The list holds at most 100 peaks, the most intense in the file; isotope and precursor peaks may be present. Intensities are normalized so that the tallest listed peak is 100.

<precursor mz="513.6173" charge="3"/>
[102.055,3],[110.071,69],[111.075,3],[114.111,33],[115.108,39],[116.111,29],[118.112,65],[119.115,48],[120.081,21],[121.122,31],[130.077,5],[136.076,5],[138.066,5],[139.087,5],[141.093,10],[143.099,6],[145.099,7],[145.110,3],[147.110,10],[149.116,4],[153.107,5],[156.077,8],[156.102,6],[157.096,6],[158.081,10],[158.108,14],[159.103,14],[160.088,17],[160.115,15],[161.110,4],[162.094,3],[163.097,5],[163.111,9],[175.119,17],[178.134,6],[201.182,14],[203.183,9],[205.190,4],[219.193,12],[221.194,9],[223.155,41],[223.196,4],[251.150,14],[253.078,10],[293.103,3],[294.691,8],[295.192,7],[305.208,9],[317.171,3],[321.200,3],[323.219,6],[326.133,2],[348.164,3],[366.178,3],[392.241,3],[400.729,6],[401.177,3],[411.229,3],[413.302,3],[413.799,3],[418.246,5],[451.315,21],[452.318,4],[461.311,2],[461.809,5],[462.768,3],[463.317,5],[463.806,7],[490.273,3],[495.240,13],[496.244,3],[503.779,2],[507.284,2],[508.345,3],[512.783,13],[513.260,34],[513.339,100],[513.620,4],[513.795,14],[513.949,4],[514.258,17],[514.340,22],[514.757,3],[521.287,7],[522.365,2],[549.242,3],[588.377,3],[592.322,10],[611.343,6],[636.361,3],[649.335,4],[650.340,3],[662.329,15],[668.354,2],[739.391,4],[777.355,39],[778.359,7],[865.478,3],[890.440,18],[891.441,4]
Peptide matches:
1. (+304.21)-SEAFPDHK(+304.21), probable
Modifications: an iTRAQ 8-plex tag on the N-terminus and an iTRAQ 8-plex tag on K8
Precursor mass error: -3.2 ppm
Bonds covered: 6 of 7
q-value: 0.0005
Protein match: Inositol-1-monophosphatase (C7M84_008321, A0A3R7M590)
Residues: 60-67
Fragment ions: 451.315 (y1), 588.377 (y2), 294.691 (y2^2), 400.729 (y4^2), 392.241 (b1), 521.287 (b2), 592.322 (b3), 739.391 (b4), 513.620 (precursor^3), 102.055 (imm E), 110.071 (imm H), 114.111 (reporter ion), 115.108 (reporter ion), 116.111 (reporter ion), 118.112 (reporter ion), 119.115 (reporter ion), 121.122 (reporter ion), 111.075 (imm H isotope), 452.318 (y1 isotope)

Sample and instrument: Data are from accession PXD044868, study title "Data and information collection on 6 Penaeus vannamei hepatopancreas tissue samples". Sampled organism(s): Penaeus vannamei. Sample details: material: hepatopancreas; treatment: white spot syndrome virus infection; time: 12 h post infection. Digestion was done with trypsin. The experiment used Q Exactive HF as its mass spectrometer.